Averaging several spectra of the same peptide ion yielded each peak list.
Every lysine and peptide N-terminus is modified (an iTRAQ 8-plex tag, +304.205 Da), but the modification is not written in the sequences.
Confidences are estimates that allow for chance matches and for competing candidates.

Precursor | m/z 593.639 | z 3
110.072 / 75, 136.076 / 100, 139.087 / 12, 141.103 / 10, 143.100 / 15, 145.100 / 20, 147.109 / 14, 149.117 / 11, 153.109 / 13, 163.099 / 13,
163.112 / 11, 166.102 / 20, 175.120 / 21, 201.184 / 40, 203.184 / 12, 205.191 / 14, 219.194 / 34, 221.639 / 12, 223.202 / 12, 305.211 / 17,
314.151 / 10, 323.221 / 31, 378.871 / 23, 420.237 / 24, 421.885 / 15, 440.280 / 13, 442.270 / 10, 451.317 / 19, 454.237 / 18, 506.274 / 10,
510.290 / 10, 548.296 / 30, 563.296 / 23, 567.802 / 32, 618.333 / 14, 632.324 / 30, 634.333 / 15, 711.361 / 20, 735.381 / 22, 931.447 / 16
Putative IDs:
#1 N[+0.9840]QYYGITAGPAYR [secure]
Modified residues: deamidation on N1; Theoretical neutral mass: 1777.8942 Da; Backbone bonds with an ion: 9 of 12; Source protein: Outer membrane protein X (ompX, P0A917); Order not fixed by the main ion series: Y4-G5, P10-Y12
Fragment annotation:
110.072 / 75 = unknown, 136.076 / 100 = immonium Y, 139.087 / 12 = unknown, 141.103 / 10 = unknown, 143.100 / 15 = unknown, 145.100 / 20 = unknown, 147.109 / 14 = unknown, 149.117 / 11 = unknown, 153.109 / 13 = unknown, 163.099 / 13 = unknown,
163.112 / 11 = unknown, 166.102 / 20 = unknown, 175.120 / 21 = y(1), 201.184 / 40 = unknown, 203.184 / 12 = unknown, 205.191 / 14 = unknown, 219.194 / 34 = unknown, 221.639 / 12 = unknown, 223.202 / 12 = unknown, 305.211 / 17 = cleaved tag,
314.151 / 10 = unknown, 323.221 / 31 = unknown, 378.871 / 23 = unknown, 420.237 / 24 = b(1), 421.885 / 15 = unknown, 440.280 / 13 = unknown, 442.270 / 10 = unknown, 451.317 / 19 = unknown, 454.237 / 18 = unknown, 506.274 / 10 = y(4),
510.290 / 10 = unknown, 548.296 / 30 = b(2), 563.296 / 23 = y(5), 567.802 / 32 = unknown, 618.333 / 14 = unknown, 632.324 / 30 = unknown, 634.333 / 15 = y(6), 711.361 / 20 = b(3), 735.381 / 22 = y(7), 931.447 / 16 = b(5)

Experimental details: Sample species: Escherichia coli. Fragment ions were generated by HCD.